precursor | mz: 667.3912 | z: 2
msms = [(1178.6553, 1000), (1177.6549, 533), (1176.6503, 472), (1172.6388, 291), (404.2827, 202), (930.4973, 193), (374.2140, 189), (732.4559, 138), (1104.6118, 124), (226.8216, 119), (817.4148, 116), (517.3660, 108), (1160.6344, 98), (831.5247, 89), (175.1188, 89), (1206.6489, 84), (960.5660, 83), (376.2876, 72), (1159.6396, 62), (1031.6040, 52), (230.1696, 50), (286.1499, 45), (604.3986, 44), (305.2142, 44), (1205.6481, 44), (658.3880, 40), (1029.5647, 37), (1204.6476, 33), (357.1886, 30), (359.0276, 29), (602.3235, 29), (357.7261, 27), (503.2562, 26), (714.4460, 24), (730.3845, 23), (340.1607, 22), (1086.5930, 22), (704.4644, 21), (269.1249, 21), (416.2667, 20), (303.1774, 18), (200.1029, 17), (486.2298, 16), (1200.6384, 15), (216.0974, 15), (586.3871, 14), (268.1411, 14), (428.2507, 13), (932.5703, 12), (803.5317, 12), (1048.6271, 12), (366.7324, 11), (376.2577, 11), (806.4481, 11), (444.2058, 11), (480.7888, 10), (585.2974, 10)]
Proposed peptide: [TMTpro]-VISQVEAQR
ID confidence: 99%
Runners-up: none in contention
Modified residues: a TMTpro tag on the N-terminus
Elemental formula: C51[13C]7H101N15[15N]2O18
Cleavages seen: 8 of 8
Residues whose order the peaks leave open: none
Peaks accounted for:
mz,ion
175.1188,y1
286.1499,y2-17
303.1774,y2
305.2142,whole tag
357.1886,y3-17
374.2140,y3
376.2876,a1
404.2827,b1
428.2507,internal ISQV
444.2058,internal SQVE
486.2298,y4-17
503.2562,y4
517.3660,b2
585.2974,y5-17
586.3871,b3-18
602.3235,y5
604.3986,b3
658.3880,parent-18^2+
704.4644,a4
714.4460,b4-18
730.3845,y6
732.4559,b4
803.5317,a5
817.4148,y7
831.5247,b5
930.4973,y8
932.5703,a6
960.5660,b6
1031.6040,b7

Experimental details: Proteins were subjected to digestion with trypsin. Measured on Orbitrap Fusion Lumos.